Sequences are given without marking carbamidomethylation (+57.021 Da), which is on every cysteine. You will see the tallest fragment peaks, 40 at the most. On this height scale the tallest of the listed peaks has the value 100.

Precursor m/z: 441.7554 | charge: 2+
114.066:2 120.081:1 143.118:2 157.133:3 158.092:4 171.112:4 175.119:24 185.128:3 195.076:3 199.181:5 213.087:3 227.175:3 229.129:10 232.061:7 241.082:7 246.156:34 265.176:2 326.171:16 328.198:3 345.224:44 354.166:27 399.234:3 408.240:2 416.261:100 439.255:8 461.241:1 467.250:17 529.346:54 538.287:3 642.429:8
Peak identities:
175.119	y(1) +R
246.156	y(2) +A
345.224	y(3) +V
416.261	y(4) +A
529.346	y(5) +L
265.176	y(5)²⁺
642.429	y(6) +I
241.082	b(2) +[Gln->pyro-Glu]-QE
354.166	b(3) +I
467.250	b(4) +L
538.287	b(5) +A
158.092	y(1)-NH3
229.129	y(2)-NH3
328.198	y(3)-NH3
399.234	y(4)-NH3
213.087	a(2)
326.171	a(3)
439.255	a(4)
143.118	int AV-CO
157.133	int LA-CO
171.112	int AV
185.128	int LA
199.181	int IL-CO
227.175	int IL
Putative peptide: [Gln->pyro-Glu]-QEILAVAR
Certainty: 99%
Alternative assignments: none found
Modifications: cyclisation to pyroglutamate on the N-terminus | Elemental formula: C39H67N11O12 | Precursor mass error: -0.9 ppm | Order not shown by the fragments: Q1-E2

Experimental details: Sample origin: Homo sapiens. The digesting enzyme was trypsin. Spectra were acquired by HCD fragmentation.